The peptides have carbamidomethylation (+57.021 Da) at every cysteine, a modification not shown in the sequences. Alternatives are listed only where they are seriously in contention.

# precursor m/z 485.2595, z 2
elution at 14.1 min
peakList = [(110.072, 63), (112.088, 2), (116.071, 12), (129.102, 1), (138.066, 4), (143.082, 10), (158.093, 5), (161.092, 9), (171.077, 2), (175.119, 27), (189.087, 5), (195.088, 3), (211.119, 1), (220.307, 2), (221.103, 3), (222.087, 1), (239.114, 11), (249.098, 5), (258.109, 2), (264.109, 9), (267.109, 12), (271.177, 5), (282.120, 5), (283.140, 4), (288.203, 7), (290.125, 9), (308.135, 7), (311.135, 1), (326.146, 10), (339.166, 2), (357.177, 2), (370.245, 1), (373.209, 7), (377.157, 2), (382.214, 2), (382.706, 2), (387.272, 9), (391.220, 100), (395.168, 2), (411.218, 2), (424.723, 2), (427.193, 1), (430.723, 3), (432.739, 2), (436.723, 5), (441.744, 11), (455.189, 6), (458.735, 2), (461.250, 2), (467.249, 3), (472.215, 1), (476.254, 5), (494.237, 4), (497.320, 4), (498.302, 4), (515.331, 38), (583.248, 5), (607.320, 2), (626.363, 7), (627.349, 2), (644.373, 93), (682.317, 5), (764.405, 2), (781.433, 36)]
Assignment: STHEQVLR
How sure: confident
PTMs: none
Chemical formula: C40H68N14O14
Precursor error: +0.5 ppm
Protein match: Keratin, type I cytoskeletal 14 (KRT14, P02533)
Position in protein: 462-469
Precursor neutral mass: 968.504 Da
Peptide ends: one end was not made by the enzyme
Order taken from the database: none
Annotation: 175.119 y(1) | 288.203 y(2) | 387.272 y(3) | 515.331 y(4) | 644.373 y(5) | 781.433 y(6) | 391.220 y(6)²⁺ | 441.744 y(7)²⁺ | 189.087 b(2) | 326.146 b(3) | 455.189 b(4) | 583.248 b(5) | 682.317 b(6) | 158.093 y(1)-NH3 | 271.177 y(2)-NH3 | 370.245 y(3)-NH3 | 497.320 y(4)-H2O | 498.302 y(4)-NH3 | 626.363 y(5)-H2O | 627.349 y(5)-NH3 | 764.405 y(6)-NH3 | 382.214 y(6)-H2O²⁺ | 382.706 y(6)-NH3²⁺ | 432.739 y(7)-H2O²⁺ | 171.077 b(2)-H2O | 308.135 b(3)-H2O | 161.092 a(2) | 427.193 a(4) | 476.254 precursor-H2O²⁺ | 211.119 internal-TH-CO | 221.103 internal-TH-H2O | 239.114 internal-TH | 249.098 internal-HE-H2O | 258.109 internal-EQ | 267.109 internal-HE | 339.166 internal-EQV-H2O | 357.177 internal-EQV | 377.157 internal-HEQ-H2O | 395.168 internal-HEQ | 494.237 internal-HEQV | 110.072 immonium H | 112.088 immonium R-NH3

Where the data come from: This sample is of Homo sapiens origin. Recorded for this sample: material: skin epidermis. Proteins were cut into peptides with trypsin. The instrument was Q Exactive, and the fragmentation method was HCD.